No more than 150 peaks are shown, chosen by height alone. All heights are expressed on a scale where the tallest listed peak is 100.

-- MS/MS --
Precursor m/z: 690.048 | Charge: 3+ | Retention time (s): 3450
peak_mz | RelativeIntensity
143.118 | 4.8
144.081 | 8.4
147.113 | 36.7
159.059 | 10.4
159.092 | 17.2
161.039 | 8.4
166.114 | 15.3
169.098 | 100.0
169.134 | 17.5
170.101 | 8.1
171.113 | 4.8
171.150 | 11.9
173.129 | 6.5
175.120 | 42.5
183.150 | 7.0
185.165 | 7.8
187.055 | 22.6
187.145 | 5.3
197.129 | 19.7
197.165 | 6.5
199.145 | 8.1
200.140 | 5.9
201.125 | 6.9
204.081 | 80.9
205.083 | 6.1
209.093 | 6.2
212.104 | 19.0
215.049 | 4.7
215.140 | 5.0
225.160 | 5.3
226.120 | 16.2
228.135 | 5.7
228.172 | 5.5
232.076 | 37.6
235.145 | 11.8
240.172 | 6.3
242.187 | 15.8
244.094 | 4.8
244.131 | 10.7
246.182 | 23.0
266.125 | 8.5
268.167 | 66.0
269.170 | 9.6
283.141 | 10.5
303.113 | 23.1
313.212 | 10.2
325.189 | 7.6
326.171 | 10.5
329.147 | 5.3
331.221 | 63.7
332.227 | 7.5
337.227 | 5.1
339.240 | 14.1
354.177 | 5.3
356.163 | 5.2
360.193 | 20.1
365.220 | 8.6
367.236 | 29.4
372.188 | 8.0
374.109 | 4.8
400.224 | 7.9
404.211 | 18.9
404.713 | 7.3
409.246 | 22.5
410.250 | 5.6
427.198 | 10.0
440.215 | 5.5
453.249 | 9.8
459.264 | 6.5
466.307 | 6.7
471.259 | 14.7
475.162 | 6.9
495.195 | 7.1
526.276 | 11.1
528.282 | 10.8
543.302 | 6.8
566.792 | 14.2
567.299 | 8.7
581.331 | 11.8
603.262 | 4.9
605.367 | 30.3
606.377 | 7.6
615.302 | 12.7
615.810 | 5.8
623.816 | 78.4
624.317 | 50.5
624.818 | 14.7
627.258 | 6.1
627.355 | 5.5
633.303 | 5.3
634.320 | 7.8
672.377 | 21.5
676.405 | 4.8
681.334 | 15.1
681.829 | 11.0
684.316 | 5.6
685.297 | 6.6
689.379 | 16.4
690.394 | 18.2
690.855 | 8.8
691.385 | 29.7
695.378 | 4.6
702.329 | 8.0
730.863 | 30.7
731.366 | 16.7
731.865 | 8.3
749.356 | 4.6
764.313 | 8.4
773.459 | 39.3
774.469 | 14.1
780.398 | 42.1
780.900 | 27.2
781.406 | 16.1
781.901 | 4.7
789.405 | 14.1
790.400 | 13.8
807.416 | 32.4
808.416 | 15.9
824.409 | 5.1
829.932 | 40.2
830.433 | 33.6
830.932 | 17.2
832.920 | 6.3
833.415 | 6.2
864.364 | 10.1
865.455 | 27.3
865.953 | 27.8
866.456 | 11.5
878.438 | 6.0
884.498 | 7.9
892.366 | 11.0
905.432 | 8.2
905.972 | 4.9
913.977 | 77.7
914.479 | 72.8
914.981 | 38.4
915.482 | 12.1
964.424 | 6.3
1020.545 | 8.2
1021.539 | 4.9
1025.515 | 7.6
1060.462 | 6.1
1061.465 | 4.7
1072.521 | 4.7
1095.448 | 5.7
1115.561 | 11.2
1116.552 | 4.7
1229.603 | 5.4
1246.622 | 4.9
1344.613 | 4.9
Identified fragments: [(175.120, "y1"), (331.221, "y2"), (166.114, "y2++"), (543.302, "y4"), (807.416, "y6"), (404.211, "y6++"), (566.792, "y9++"), (1246.622, "y10"), (623.816, "y10++"), (681.334, "y11++"), (730.863, "y12++"), (780.398, "y13++"), (829.932, "y14++"), (865.455, "y15++"), (913.977, "y16++"), (242.187, "b2"), (339.240, "b3"), (313.212, "y2-H2O"), (526.276, "y4-NH3"), (789.405, "y6-H2O"), (1115.561, "y9-NH3"), (1229.603, "y10-NH3"), (615.302, "y10-NH3++"), (1344.613, "y11-NH3"), (225.160, "b2-NH3"), (197.129, "b4-NH3++"), (268.167, "int(PAV)"), (325.189, "int(NPL)"), (326.171, "int(PLD)"), (329.147, "int(VDN)"), (367.236, "int(PAVV)"), (440.215, "int(DNPL)"), (466.307, "int(PAVVV)"), (581.331, "int(PAVVVD)"), (269.170, "int(PAV) M+1"), (332.227, "y2 M+1"), (404.713, "y6++ M+1"), (567.299, "y9++ M+1"), (615.810, "y10-NH3++ M+1"), (624.317, "y10++ M+1"), (624.818, "y10++ M+2"), (731.366, "y12++ M+1"), (731.865, "y12++ M+2"), (780.900, "y13++ M+1"), (781.406, "y13++ M+2"), (781.901, "y13++ M+3"), (808.416, "y6 M+1"), (830.433, "y14++ M+1"), (830.932, "y14++ M+2"), (865.953, "y15++ M+1"), (866.456, "y15++ M+2"), (914.479, "y16++ M+1"), (914.981, "y16++ M+2"), (915.482, "y16++ M+3")]
Peptide matches:
* LKPAVVVDNPLDTYPDRR, firm, 99%
Mods: none; Calculated mass: 2067.1113 Da; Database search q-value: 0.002; Species: Kuenenia stuttgartiensis; Measured neutral mass: 2067.122 Da; Termini: one end was not made by the enzyme; Order not shown by the fragments: L1-K2, P10-D12, T13-Y14, P15-D16

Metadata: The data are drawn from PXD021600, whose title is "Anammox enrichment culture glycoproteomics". The study's record names Candidatus Kuenenia stuttgartensis and Candidatus Brocadia sapporoensis. Bead-beating lysis, TCA precipitation, reduction/alkylation, trypsin digestion, HLB desalting, optional ZIC glycopeptide enrichment or in-gel digestion; nanoLC C18 on Q Exactive Plus, DDA top10 (MS2 17K or 140K resolution). The sample: material: enrichment culture biomass. The enzyme used for digestion was trypsin. Fragmentation: HCD.